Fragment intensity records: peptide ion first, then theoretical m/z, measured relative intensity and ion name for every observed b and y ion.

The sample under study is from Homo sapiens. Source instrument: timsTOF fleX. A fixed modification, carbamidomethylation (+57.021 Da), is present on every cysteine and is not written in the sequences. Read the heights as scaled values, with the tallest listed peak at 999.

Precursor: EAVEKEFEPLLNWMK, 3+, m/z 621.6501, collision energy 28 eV
429.198 548 b4
451.252 537 y7²⁺
464.233 118 y3
557.293 698 b5
578.276 473 y4
686.336 601 b6
691.360 634 y5
804.444 408 y6
831.932 387 y13²⁺
833.404 580 b7
867.450 956 y14²⁺
901.496 999 y7
962.447 236 b8
1030.539 430 y8

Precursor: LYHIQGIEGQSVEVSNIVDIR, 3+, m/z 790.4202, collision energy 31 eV
403.230 788 y3
458.267 437 y8²⁺
502.298 375 y4
506.267 468 b9²⁺
522.788 999 y9²⁺
527.298 70 b4
570.296 453 b10²⁺
572.322 156 y10²⁺
613.812 304 b11²⁺
615.382 304 y5
655.356 609 b5
663.346 398 b12²⁺
712.378 180 b6
727.867 656 b13²⁺
729.425 414 y6
772.899 375 y14²⁺
777.402 468 b14²⁺
816.457 515 y7
820.918 242 b15²⁺
825.462 258 b7
877.939 554 b16²⁺
915.526 382 y8
921.981 445 y17²⁺
934.481 507 b17²⁺
954.504 531 b8
1011.526 242 b9
1041.529 507 b19²⁺
1044.568 297 y9
1098.071 320 b20²⁺
1139.584 86 b10
1143.637 273 y10
1226.616 429 b11
1230.669 343 y11

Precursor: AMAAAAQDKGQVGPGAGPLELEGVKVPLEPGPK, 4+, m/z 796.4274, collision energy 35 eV
274.122 531 b3
345.159 458 b4
398.240 603 y4
416.196 489 b5
429.711 687 b9²⁺
677.333 759 b15²⁺
730.319 375 b8
737.419 479 y7
851.493 999 y16²⁺
880.004 864 y17²⁺
915.435 614 b10
915.522 780 y18²⁺
944.033 427 y19²⁺
964.583 385 y9
992.559 520 y20²⁺
1021.070 791 y21²⁺
1043.494 479 b11
1070.604 583 y22²⁺
1134.634 260 y23²⁺
1142.562 458 b12
1199.584 656 b13

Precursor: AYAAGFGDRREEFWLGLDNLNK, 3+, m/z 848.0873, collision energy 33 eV
488.283 679 y4
773.415 884 y7
886.499 487 y8
895.471 128 y14²⁺
1027.990 640 b18²⁺
1141.553 999 b20²⁺

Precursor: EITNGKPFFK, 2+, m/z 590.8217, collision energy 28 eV
243.134 833 b2
441.250 858 y3
538.302 871 y4
643.341 640 b6
723.419 577 y6
837.462 999 y7
938.509 628 y8
1034.531 807 b9